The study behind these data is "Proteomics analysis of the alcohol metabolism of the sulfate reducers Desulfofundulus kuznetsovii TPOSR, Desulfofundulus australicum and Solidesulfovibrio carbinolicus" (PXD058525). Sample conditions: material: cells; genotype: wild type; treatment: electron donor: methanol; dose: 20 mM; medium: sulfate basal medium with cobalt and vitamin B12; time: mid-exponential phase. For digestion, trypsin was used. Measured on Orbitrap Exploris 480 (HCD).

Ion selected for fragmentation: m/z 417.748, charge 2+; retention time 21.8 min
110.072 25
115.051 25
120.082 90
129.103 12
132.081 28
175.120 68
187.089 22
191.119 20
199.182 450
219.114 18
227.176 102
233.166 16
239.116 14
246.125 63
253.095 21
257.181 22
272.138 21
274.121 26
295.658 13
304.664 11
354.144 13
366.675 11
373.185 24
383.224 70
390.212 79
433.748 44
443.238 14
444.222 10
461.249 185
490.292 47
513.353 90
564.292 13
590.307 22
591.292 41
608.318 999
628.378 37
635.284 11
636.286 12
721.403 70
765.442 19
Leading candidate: LIFATNR [99%]
Chemical formula: C38H63N11O10
Monoisotopic mass: 833.4759 Da
Explained intensity: 78%
Backbone bonds with an ion: 5 of 6
Protein match: Sigma-54-dependent Fis family transcriptional regulator (C3Y92_00805, A0A4P6HGH8)
Protein positions: 280-286
Neutral mass: 833.481 Da
Matched peaks:
110.072 25 = ?
115.051 25 = ?
120.082 90 = F immonium
129.103 12 = ?
132.081 28 = ?
175.120 68 = y1
187.089 22 = ?
191.119 20 = internal FA-CO
199.182 450 = a2
219.114 18 = internal FA
227.176 102 = b2
233.166 16 = ?
239.116 14 = ?
246.125 63 = ?
253.095 21 = ?
257.181 22 = ?
272.138 21 = y2-NH3
274.121 26 = ?
295.658 13 = y5-H2O++
304.664 11 = y5++
354.144 13 = ?
366.675 11 = ?
373.185 24 = y3-NH3
383.224 70 = ?
390.212 79 = y3
433.748 44 = ?
443.238 14 = y4-H2O
444.222 10 = y4-NH3
461.249 185 = y4
490.292 47 = ?
513.353 90 = ?
564.292 13 = ?
590.307 22 = y5-H2O
591.292 41 = y5-NH3
608.318 999 = y5
628.378 37 = ?
635.284 11 = ?
636.286 12 = ?
721.403 70 = y6
765.442 19 = ?